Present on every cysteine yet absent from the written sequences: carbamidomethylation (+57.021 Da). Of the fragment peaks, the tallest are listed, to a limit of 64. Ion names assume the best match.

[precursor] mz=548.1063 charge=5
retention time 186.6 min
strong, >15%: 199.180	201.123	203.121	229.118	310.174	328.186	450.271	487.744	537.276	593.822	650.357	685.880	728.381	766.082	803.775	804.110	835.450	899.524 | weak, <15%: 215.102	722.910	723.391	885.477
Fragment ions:
310.174 → y2 +YK
487.744 → y8++
537.276 → y9++ +V
593.822 → y10++ +I
650.357 → y11++ +L
685.880 → y12++ +A
835.450 → y15++ +DAL
728.381 → y20+++
766.082 → y21+++ +I
803.775 → y22+++ +L
229.118 → b2 +LD
328.186 → b3 +V
201.123 → a2
215.102 → DV internal
804.110 → y22+++ M+1
Match: LDVLINGDKVDALALIVHRDNAAYK
Reliability: 90%
Chemical formula: C122H202N34O37
Calculated mass: 2735.4970 Da
Mass error: -0.7 ppm
Share of listed intensity explained: 75%
Bonds covered: 11 of 24
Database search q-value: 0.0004
Protein: Elongation factor 4 (lepA, Q88MY7)
Residues: 486-510
Taxon: Pseudomonas putida
Observed mass: 2735.495 Da
Residues the ladder does not order: L1-D2, N6-V10, D11-L13, H18-A23, Y24-K25

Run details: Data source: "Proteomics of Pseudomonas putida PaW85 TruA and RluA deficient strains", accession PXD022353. Organism(s): Pseudomonas putida KT2440. Sample conditions: strain: PaW85 (KT2440 isogenic); material: whole cells; genotype: rluA deletion; medium: M9 glucose + casamino acids; time: mid-log phase. The digestion used trypsin. Spectra were acquired on LTQ Orbitrap XL.